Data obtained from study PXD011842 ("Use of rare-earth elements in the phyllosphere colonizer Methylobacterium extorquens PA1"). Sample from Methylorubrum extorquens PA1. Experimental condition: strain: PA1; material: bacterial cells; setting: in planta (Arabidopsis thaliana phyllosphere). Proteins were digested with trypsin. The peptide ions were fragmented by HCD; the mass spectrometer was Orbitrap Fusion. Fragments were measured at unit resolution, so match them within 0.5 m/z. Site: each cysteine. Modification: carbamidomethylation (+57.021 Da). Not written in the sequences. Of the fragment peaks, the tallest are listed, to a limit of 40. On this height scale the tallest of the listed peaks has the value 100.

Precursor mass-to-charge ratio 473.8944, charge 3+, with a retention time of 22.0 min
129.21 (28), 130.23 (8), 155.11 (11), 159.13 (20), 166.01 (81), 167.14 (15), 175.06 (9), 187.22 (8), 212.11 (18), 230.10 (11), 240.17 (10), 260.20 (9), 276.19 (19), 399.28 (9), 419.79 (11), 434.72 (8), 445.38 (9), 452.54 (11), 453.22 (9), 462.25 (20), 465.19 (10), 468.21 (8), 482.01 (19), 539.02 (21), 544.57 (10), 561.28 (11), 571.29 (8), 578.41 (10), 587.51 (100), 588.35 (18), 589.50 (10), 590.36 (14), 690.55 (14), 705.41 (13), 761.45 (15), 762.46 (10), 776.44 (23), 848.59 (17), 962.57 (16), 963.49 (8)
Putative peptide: VM[Oxidation]PNWADKGETR (prob. 99%)
Mods: oxidation on M2
Chemical formula: C60H94N18O20S
Error: +0.1 ppm
Matched intensity: 44%
Cleavages seen: 9 of 11
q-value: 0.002
Observed mass: 1418.661 Da
Annotation:
  175.06 y1
  276.19 y2
  462.25 y4
  590.36 y5
  705.41 y6
  776.44 y7
  962.57 y8
  482.01 y8^2
  539.02 y9^2
  587.51 y10^2
  578.41 y10-18^2
  468.21 p-18^3
  159.13 W immonium
  963.49 y8+i